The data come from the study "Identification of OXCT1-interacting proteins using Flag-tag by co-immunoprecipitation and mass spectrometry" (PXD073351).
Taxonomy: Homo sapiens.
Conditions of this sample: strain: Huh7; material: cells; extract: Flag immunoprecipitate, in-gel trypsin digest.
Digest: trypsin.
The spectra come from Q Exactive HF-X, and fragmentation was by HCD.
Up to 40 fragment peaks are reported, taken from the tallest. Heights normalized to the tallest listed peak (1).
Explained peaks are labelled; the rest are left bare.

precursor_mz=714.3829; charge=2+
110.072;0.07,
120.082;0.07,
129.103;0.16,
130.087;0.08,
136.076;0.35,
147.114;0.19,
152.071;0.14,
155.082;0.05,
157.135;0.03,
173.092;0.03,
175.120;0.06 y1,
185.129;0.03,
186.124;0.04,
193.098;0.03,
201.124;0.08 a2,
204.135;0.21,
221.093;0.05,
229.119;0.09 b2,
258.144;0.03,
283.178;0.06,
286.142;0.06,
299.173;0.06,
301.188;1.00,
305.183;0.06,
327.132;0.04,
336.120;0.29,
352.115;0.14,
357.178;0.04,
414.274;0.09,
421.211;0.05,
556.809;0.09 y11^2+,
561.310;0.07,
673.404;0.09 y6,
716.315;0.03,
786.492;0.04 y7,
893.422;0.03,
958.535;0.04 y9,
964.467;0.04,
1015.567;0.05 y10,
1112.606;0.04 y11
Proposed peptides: {"IDSPGGDIGLSLQR": 0.90}
PTMs: none | Calculated monoisotopic mass: 1426.7416 Da | Bonds covered: 7 of 13 | Protein match: Interferon regulatory factor 1 (IRF1, P10914) | Protein positions: 280-293 | Order taken from the database: I1-D2, G6-D7, G9-Q13